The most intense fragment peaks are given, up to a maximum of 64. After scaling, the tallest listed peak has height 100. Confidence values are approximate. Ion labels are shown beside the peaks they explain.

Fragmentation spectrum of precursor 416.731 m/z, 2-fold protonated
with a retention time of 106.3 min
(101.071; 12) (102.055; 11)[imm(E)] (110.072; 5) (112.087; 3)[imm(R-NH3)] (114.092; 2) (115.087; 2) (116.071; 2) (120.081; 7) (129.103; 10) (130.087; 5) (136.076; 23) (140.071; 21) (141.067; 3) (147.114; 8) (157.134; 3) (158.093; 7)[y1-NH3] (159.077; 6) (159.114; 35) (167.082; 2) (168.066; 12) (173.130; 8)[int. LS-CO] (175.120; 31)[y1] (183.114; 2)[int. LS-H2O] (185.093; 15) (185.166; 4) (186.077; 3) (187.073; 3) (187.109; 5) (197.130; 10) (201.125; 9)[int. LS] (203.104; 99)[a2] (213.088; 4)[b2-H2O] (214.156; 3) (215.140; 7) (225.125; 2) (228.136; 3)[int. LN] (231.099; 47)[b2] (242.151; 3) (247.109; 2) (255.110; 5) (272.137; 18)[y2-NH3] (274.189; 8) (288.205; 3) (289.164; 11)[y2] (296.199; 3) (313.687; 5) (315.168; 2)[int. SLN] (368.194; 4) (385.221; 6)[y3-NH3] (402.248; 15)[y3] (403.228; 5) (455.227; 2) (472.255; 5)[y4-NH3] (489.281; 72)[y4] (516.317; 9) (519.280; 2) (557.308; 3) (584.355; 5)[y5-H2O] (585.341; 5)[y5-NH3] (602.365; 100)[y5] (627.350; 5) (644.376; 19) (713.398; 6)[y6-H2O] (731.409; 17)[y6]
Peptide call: TELSLNR
Estimated confidence: secure
Intensity explained: 63%
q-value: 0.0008
Observed mass: 831.447 Da

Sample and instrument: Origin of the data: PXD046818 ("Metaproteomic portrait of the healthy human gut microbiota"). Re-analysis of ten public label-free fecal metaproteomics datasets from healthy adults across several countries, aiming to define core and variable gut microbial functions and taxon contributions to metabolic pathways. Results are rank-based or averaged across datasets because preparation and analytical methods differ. Recorded for this sample: organism: human gut metagenome; material: feces; clinical group: healthy. Peptides were produced with trypsin as the protease. Fragmentation: HCD; instrument: orbitrap.